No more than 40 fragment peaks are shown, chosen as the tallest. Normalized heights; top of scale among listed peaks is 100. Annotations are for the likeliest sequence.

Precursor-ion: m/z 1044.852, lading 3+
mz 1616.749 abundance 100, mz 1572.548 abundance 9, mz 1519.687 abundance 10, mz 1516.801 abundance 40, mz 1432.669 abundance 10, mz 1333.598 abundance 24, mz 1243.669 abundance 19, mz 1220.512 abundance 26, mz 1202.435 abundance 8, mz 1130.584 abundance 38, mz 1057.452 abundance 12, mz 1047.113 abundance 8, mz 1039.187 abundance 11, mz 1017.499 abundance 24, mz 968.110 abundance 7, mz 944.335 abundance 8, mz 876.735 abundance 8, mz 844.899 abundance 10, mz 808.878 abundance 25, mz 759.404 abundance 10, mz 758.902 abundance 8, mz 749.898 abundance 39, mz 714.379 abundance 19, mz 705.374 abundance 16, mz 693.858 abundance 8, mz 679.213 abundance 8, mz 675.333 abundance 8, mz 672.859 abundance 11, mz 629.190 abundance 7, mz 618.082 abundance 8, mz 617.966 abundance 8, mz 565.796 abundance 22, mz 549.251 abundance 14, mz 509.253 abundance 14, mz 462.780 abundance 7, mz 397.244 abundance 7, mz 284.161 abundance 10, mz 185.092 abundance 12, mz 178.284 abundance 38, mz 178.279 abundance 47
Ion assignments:
549.251  y5
1057.452  y9
1220.512  y10
1333.598  y11
1432.669  y12
1519.687  y13
1616.749  y14
808.878  y14^2
1017.499  b8
509.253  b8^2
1130.584  b9
565.796  b9^2
1243.669  b10
672.859  b11^2
1516.801  b13
758.902  b13^2
714.379  b12-H2O^2
749.898  b13-H2O^2
185.092  internal PS
284.161  internal PSV
397.244  internal PSVI
675.333  internal PSVIYD
759.404  b13^2 iso1
Interpretation: IEREFNIDLITTAPSVIYDVYMTDGEK
P(correct): 90%
Mods: none
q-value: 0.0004
Species: Bacillus subtilis
Observed mass: 3131.534 Da
Residues whose order the peaks leave open: I1-D8, T12-A13, D19-M22, T23-K27

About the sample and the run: Sample from Bacillus subtilis subsp. subtilis str. 168. Cells crosslinked in suspension with DSSO, lysed; soluble proteome fractionated by protein SEC into pools; tryptic digestion; crosslinked peptides enriched by SCX and separated by peptide SEC; Orbitrap Fusion Lumos or Q Exactive HF LC-MS/MS. Conditions of this sample: strain: 168; material: cells, soluble proteome; treatment: in-cell crosslinking with DSSO; extract: crosslinked peptides enriched by cation exchange and size exclusion chromatography. Peptides were produced with trypsin as the protease. Data acquired on Orbitrap Fusion Lumos.